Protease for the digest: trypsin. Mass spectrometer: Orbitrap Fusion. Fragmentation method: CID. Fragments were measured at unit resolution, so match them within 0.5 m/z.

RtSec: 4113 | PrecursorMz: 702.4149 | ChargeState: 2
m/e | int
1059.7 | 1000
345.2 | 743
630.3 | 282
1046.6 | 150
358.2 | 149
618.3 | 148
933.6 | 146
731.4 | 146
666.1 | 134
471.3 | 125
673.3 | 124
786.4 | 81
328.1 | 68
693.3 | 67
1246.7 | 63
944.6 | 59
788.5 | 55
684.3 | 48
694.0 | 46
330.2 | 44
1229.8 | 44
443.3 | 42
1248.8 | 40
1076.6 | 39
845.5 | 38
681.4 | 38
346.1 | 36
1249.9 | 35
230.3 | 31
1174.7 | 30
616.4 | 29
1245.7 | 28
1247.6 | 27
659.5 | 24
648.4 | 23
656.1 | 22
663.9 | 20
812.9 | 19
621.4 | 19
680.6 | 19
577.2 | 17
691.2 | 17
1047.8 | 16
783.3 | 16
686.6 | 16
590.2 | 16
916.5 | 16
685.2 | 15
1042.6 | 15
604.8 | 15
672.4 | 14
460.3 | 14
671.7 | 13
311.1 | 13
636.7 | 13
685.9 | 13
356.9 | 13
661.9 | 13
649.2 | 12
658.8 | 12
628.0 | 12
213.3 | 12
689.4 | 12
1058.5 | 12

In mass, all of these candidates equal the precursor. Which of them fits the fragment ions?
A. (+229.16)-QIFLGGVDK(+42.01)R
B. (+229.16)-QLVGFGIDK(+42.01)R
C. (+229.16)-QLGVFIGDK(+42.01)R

(A)

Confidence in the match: 99%
Peaks accounted for: 330.2 (a1), 345.2 (y2), 358.2 (b1), 471.3 (b2), 616.4 (y5), 618.3 (b3), 673.3 (y6), 693.3 (precursor-H2O++), 731.4 (b4), 786.4 (y7), 788.5 (b5), 845.5 (b6), 933.6 (y8), 944.6 (b7), 1046.6 (y9), 1047.8 (y9 isotope), 1059.7 (b8), 1229.8 (b9)